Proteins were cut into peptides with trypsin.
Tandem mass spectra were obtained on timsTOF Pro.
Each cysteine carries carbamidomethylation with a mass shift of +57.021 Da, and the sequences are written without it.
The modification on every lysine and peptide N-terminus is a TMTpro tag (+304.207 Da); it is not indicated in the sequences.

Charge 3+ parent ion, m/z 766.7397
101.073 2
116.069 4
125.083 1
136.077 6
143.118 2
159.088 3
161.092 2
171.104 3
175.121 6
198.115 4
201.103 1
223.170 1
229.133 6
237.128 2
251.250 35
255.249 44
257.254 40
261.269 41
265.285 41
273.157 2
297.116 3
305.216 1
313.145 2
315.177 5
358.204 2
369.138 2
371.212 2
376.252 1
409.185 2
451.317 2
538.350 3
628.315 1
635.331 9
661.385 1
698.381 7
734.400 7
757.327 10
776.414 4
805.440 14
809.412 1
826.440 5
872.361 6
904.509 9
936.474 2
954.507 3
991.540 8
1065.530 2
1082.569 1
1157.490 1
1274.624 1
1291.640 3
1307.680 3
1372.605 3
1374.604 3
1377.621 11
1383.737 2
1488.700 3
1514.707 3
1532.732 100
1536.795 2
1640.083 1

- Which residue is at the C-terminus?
  K = lysine.

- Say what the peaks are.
  y1 (451.317) | y2 (538.350) | y3 (698.381) | y4 (826.440) | y5 (954.507) | y6 (1082.569) | y8 (1307.680) | b3 (635.331) | b4 (734.400) | b5 (805.440) | b6 (904.509) | b7 (991.540) | y4-NH3 (809.412) | y5-H2O (936.474) | y6-NH3 (1065.530) | whole tag (305.216)

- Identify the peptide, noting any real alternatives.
  SQDVAVSPQQQQCSK
ID confidence: 99%